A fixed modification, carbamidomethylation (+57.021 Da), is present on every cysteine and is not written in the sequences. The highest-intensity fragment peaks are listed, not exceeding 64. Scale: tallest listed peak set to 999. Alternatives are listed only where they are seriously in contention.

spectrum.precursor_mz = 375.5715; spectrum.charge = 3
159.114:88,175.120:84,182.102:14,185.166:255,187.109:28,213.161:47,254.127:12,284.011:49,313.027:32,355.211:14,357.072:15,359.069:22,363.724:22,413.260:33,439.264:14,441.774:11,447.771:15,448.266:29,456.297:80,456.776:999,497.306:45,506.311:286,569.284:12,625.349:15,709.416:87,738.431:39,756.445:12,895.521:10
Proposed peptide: LVSVNRPALR, 0.99
Elemental formula: C49H89N17O13
Theoretical neutral mass: 1123.6826 Da
Neutral mass: 1123.693 Da
Annotation: 159.11 (int. VS-CO), 175.12 (y1+), 185.17 (a2+), 187.11 (int. VS), 213.16 (b2+), 355.21 (y6-NH3++), 363.72 (y6++), 413.26 (y7++), 447.77 (y8-H2O++), 448.27 (y8-NH3++), 456.30 (y4+), 456.78 (y8++), 497.31 (y9-H2O++), 506.31 (y9++), 709.42 (y6-NH3+), 895.52 (y8-NH3+)

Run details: The sample derives from Homo sapiens. These are HCD spectra.